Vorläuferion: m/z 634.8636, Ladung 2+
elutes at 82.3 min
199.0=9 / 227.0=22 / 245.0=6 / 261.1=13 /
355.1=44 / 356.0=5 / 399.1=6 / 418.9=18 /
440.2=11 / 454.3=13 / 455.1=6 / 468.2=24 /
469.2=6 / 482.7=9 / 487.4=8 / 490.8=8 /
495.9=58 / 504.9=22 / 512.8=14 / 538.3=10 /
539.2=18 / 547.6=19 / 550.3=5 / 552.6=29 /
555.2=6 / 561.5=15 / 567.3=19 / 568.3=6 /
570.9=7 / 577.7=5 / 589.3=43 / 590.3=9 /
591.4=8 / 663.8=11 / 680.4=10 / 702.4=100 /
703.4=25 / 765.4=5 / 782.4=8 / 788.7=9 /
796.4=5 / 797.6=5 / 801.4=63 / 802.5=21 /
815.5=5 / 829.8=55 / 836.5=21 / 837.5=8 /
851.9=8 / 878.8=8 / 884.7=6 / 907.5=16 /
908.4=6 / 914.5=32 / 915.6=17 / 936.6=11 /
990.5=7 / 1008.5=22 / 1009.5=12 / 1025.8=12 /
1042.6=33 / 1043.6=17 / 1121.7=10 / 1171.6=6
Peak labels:
261.1	y2 +LE
589.3	y5 +RAT
702.4	y6 +L
801.4	y7 +V
914.5	y8 +L
1042.6	y9 +Q
1171.6	y10 +E
227.0	b2 +PE
355.1	b3 +Q
468.2	b4 +L
567.3	b5 +V
680.4	b6 +L
836.5	b7 +R
418.9	b7(2+)
907.5	b8 +A
454.3	b8(2+)
1008.5	b9 +T
504.9	b9(2+)
1121.7	b10 +L
561.5	b10(2+)
512.8	y9-18(2+)
550.3	b5-17
990.5	b9-18
199.0	a2
440.2	a4
539.2	a5
356.0	b3 isotope
469.2	b4 isotope
568.3	b5 isotope
590.3	y5 isotope
703.4	y6 isotope
802.5	y7 isotope
837.5	b7 isotope
908.4	b8 isotope
915.6	y8 isotope
1009.5	b9 isotope
1043.6	y9 isotope
ID: PEQLVLRATLE 0.99
Modified residues: none
Mass error: -0.8 ppm
Species: Schizosaccharomyces pombe

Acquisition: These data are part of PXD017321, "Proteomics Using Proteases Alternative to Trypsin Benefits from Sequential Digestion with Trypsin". Taxon: Schizosaccharomyces pombe OY26. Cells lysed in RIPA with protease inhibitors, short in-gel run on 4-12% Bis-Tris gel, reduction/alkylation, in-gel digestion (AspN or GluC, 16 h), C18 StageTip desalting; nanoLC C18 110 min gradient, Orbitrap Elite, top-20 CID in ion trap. Recorded for this sample: strain: oy26; material: whole cell lysate; extract: in-gel digest with GluC. Proteins were proteolysed with Glu-C. Mass spectrometer: LTQ Orbitrap Elite. Fragmentation method: CID. Fragment tolerance: 0.5 m/z.